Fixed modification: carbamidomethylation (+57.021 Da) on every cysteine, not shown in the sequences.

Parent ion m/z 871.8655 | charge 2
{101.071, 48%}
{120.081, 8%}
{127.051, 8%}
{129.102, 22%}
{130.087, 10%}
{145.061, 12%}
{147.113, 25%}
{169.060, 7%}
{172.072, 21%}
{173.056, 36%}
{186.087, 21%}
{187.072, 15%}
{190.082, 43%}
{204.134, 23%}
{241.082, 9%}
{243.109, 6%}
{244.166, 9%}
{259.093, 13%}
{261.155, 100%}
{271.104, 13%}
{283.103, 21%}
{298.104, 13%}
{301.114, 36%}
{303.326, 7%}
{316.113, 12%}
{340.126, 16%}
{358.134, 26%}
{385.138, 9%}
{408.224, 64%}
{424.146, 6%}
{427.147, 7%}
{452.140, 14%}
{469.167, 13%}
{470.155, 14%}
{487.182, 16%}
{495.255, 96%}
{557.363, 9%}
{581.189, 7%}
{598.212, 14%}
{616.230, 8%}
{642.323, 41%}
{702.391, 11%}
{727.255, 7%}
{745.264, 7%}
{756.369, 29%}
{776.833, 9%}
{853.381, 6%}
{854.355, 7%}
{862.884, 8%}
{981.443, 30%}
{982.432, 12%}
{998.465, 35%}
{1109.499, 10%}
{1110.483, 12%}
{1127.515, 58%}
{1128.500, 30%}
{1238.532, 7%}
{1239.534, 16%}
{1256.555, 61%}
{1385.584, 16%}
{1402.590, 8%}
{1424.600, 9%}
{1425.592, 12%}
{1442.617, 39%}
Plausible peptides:
* DGQGEEEQNNFSFGGK (99%)
Chemical formula: C72H103N21O30; Theoretical neutral mass: 1741.7180 Da; Precursor error: -0.9 ppm; Intensity explained: 82%; Bond coverage: 13 of 15; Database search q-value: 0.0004; Neutral mass: 1741.716 Da
Fragment assignments:
immonium Q 101.071
immonium F 120.081
y1-H2O 129.102
y1-NH3 130.087
a2 145.061
y1 147.113
int(GE-H2O) 169.060
b2 173.056
int(GQ) 186.087
int(GE) 187.072
y2 204.134
int(EE-H2O) 241.082
int(QN) 243.109
int(EE) 259.093
y3 261.155
b3-H2O 283.103
int(GEE-H2O) 298.104
b3 301.114
int(GEE) 316.113
b4-H2O 340.126
b4 358.134
y4 408.224
b5-H2O 469.167
b5-NH3 470.155
b5 487.182
y5 495.255
b6-H2O 598.212
y6 642.323
b7-H2O 727.255
b7 745.264
y7 756.369
y14-H2O++ 776.833
y8-NH3 853.381
y9-NH3 981.443
y9 998.465
y10-H2O 1109.499
y10-NH3 1110.483
y10 1127.515
y11-H2O 1238.532
y11-NH3 1239.534
y11 1256.555
y12 1385.584
y13-H2O 1424.600
y13-NH3 1425.592
y13 1442.617

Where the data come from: The digest was prepared with trypsin. MS2 fragmentation method: HCD.